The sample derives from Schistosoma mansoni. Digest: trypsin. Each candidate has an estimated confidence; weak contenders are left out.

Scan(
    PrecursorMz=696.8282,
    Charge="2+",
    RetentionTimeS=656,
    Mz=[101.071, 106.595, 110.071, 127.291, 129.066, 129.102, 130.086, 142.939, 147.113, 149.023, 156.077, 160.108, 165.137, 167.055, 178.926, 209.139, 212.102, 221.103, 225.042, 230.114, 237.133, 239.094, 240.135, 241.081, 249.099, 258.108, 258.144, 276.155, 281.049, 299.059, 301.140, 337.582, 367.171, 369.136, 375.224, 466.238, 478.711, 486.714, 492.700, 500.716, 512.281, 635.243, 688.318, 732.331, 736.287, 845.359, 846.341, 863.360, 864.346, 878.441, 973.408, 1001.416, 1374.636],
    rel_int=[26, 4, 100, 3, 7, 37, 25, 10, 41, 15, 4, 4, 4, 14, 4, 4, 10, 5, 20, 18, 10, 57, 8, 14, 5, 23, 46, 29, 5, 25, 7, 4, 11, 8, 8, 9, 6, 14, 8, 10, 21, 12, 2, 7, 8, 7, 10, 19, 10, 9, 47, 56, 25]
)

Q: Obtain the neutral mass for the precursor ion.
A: 1391.642 Da, from (m/z − 1.00728) × 2.

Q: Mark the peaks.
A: {"147.113": "y(1) +K", "276.155": "y(2) +E", "375.224": "y(3) +V", "512.281": "y(4) +H", "878.441": "y(7) +HTQ", "258.108": "b(2) +QE", "129.102": "y(1)-H2O", "130.086": "y(1)-NH3", "258.144": "y(2)-H2O", "241.081": "b(2)-NH3", "369.136": "b(3)-NH3", "635.243": "b(5)-NH3", "736.287": "b(6)-NH3", "863.360": "b(7)-H2O", "864.346": "b(7)-NH3", "500.716": "b(8)-H2O++", "101.071": "a(1)", "230.114": "a(2)", "688.318": "prec-NH3++", "209.139": "int(HV-CO)", "237.133": "int(HV)", "367.171": "int(HTQ)", "466.238": "int(TQHV)", "110.071": "imm(H)"}

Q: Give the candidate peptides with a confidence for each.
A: QEQEHTQHVEK 0.99